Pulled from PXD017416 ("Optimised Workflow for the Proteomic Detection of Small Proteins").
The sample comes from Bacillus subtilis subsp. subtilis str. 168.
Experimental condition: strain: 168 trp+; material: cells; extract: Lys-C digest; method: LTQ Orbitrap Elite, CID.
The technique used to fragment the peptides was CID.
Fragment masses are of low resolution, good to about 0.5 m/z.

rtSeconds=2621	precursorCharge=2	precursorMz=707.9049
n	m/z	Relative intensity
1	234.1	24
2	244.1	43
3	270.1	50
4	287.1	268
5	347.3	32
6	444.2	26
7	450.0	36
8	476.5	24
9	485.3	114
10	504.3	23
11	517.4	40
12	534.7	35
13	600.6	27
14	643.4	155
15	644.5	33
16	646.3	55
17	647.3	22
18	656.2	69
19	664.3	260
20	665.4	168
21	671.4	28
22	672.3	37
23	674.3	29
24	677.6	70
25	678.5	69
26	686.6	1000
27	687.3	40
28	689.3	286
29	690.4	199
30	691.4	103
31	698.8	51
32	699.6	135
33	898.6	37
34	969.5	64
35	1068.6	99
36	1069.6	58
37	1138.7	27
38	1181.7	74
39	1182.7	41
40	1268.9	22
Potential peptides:
* K(carb)RQAELEAVISK (50%)
* (carb)-KRQAELEAVISK (30%)
* something else (20%)
Annotation (best match): {"234.1": "y2", "347.3": "y3", "485.3": "b8^2", "517.4": "y5", "646.3": "y6", "647.3": "y6 iso1", "656.2": "b5", "898.6": "b7", "969.5": "b8", "1068.6": "b9", "1181.7": "b10", "1182.7": "b10 iso1"}